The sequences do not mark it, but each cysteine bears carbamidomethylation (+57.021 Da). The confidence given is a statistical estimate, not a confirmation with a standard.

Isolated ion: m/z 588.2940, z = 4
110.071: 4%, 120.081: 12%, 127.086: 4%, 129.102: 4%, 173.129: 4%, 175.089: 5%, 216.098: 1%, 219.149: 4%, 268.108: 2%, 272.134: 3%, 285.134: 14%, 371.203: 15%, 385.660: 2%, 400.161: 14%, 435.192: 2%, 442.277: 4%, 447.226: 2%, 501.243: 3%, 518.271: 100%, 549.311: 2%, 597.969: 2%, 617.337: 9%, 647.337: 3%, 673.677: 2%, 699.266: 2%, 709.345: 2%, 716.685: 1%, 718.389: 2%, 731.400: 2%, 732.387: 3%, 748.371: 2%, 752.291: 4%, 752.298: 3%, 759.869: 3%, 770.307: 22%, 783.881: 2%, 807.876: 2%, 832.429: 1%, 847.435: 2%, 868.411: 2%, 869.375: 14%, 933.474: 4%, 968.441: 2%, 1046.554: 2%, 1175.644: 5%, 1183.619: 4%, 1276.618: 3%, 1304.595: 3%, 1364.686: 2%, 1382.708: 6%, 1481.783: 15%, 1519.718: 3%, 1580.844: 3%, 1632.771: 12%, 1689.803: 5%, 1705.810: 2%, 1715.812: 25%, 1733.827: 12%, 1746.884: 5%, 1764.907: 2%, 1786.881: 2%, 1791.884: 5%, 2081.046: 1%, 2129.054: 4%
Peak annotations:
272.134	y2
371.203	y3
518.271	y4
617.337	y5
718.389	y6
832.429	y7
933.474	y8
1046.554	y9
1183.619	y10
1382.708	y12
1481.783	y13
1580.844	y14
285.134	b2
400.161	b3
699.266	b6
770.307	b7
385.660	b7^2
869.375	b8
435.192	b8^2
968.441	b9
1304.595	b12
709.345	b13^2
759.869	b14^2
1632.771	b15
1733.827	b16
501.243	y4-NH3
647.337	y11-H2O^2
732.387	y13-H2O^2
752.298	b7-H2O
807.876	b15-H2O^2
1715.812	b16-H2O
216.098	TN internal
110.071	Imm-H
120.081	Imm-F
ID: FHDPDSAVVAQHLTNTVFVD[-18.0106]R (confidence 0.90)
PTMs: dehydration on D20; Molecular formula: C105H156N30O32; Precursor mass error: -1.4 ppm; Intensity explained: 79%; Backbone bonds with an ion: 15 of 20; Protein: Serine/arginine-rich splicing factor 11 (SRSF11, Q05519); Residues: 83-103; Protein's organism: Homo sapiens; Measured neutral mass: 2349.147 Da; Stretches of unproven order: F1-H2, P4-S6, A10-Q11, D20-R21

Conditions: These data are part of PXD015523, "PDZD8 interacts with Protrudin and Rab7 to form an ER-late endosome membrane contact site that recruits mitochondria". Sample organism: Homo sapiens. Sample details: strain: HCT116; material: cells; treatment: DSP crosslinking; extract: immunoprecipitation, on-bead tryptic digest. Digestion enzyme: trypsin. Instrument used: Q Exactive Plus. Fragment m/z values are singly charged equivalents where a charge could be assigned, and as recorded otherwise.